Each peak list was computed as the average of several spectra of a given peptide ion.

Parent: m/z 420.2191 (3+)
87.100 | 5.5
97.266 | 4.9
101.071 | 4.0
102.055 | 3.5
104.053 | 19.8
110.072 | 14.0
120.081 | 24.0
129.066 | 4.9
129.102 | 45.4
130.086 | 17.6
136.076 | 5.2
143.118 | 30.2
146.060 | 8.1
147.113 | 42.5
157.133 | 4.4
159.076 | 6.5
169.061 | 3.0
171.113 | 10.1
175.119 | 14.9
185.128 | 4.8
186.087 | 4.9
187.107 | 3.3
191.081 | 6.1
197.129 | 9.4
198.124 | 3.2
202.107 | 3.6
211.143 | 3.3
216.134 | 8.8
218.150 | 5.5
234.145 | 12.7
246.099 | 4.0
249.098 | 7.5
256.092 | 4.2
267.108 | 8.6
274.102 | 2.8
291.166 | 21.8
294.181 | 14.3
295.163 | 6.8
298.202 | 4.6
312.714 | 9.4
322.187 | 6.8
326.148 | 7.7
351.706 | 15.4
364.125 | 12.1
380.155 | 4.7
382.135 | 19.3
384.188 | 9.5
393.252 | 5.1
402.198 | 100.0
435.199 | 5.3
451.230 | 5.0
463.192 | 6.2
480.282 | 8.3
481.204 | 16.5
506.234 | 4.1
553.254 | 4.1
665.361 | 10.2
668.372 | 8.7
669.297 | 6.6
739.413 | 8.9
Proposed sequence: EHDVIGQSVFK, very high
Elemental formula: C56H87N15O18
Calculated monoisotopic mass: 1257.6354 Da
Share of listed intensity explained: 39%
Bonds covered: 8 of 10
Taxon: Escherichia coli
Order not shown by the fragments: E1-H2, G6-Q7
Matched peaks:
101.07 Imm-Q
102.06 a1+
110.07 Imm-H
120.08 Imm-F
129.10 y1-H2O+
130.09 y1-NH3+
147.11 y1+
197.13 y3++
249.10 b2-H2O+
267.11 b2+
294.18 y2+
364.13 b3-H2O+
382.14 b3+
393.25 y3+
463.19 b4-H2O+
480.28 y4+
481.20 b4+
665.36 y6+

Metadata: The sample was obtained from Escherichia coli. Fragmentation | HCD.